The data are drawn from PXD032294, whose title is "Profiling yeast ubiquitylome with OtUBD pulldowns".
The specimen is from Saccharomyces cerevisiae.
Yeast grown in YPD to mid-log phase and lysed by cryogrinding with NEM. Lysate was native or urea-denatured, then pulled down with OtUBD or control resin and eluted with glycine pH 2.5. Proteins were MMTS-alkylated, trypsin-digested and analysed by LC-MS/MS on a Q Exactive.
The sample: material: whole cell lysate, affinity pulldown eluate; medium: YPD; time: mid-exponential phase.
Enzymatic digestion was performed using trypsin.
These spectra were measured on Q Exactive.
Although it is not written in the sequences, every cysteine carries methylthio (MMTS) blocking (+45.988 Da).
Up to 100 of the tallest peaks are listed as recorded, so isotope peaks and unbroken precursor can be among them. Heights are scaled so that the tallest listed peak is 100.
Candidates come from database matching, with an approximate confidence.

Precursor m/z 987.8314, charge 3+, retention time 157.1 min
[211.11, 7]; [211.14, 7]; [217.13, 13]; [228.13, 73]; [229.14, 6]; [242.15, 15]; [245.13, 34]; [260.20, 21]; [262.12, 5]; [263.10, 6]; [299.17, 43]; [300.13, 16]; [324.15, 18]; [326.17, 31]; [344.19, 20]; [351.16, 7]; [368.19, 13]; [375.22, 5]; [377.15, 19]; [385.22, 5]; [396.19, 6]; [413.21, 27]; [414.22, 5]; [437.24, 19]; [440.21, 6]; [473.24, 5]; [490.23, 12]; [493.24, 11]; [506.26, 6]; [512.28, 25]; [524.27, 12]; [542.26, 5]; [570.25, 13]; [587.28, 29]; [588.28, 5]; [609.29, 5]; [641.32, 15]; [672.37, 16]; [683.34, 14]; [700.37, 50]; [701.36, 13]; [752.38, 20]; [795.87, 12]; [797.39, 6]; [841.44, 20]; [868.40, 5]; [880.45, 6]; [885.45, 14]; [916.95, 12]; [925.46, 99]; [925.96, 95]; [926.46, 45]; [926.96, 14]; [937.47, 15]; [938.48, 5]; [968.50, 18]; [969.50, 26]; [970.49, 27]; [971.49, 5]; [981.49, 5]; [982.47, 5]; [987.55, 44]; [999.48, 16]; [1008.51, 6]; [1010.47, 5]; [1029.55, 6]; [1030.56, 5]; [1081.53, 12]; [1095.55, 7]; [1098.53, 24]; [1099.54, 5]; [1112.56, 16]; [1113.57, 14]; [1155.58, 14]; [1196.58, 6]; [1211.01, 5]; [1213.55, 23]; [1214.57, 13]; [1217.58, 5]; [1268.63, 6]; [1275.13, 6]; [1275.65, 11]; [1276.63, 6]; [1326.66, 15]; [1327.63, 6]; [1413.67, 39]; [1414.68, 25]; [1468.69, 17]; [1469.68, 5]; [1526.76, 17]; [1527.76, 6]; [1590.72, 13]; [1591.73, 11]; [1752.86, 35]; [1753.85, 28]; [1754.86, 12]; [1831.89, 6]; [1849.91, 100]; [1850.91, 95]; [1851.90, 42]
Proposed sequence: INANPIDFNLPPEISLDQESIEHDLK, confident
Modifications: none
Calculated mass: 2960.4767 Da
Precursor error: -1.5 ppm
Explained intensity: 75%
Bond coverage: 18 of 25
Taxon: Saccharomyces cerevisiae
Assignments: {"260.20": "y2", "375.22": "y3", "512.28": "y4", "641.32": "y5", "841.44": "y7", "970.49": "y8", "1098.53": "y9", "1213.55": "y10", "1326.66": "y11", "1413.67": "y12", "1526.76": "y13", "1752.86": "y15", "1849.91": "y16", "925.46": "y16^2+", "1275.13": "y22^2+", "228.13": "b2", "299.17": "b3", "413.21": "b4", "885.45": "b8", "999.48": "b9", "1112.56": "b10", "1081.53": "y9-17", "1831.89": "y16-18", "916.95": "y16-17^2+", "211.11": "b2-17", "396.19": "b4-17", "493.24": "b5-17", "868.40": "b8-17", "981.49": "b9-18", "982.47": "b9-17", "1095.55": "b10-17", "385.22": "a4", "971.49": "a9", "211.14": "int PI", "262.12": "int FN", "263.10": "int DF", "300.13": "int NAN", "324.15": "int PPE", "326.17": "int PID", "377.15": "int DFN", "437.24": "int LPPE", "440.21": "int NPID", "473.24": "int PIDF", "490.23": "int IDFN", "524.27": "int PPEIS", "587.28": "int PIDFN", "700.37": "int PIDFNL", "229.14": "b2 M+1", "414.22": "b4 M+1", "588.28": "int PIDFN M+1", "925.96": "y16^2+ M+1", "926.46": "y16^2+ M+2", "926.96": "y16^2+ M+3", "1099.54": "y9 M+1", "1113.57": "b10 M+1", "1414.68": "y12 M+1", "1527.76": "y13 M+1", "1753.85": "y15 M+1", "1754.86": "y15 M+2", "1850.91": "y16 M+1", "1851.90": "y16 M+2"}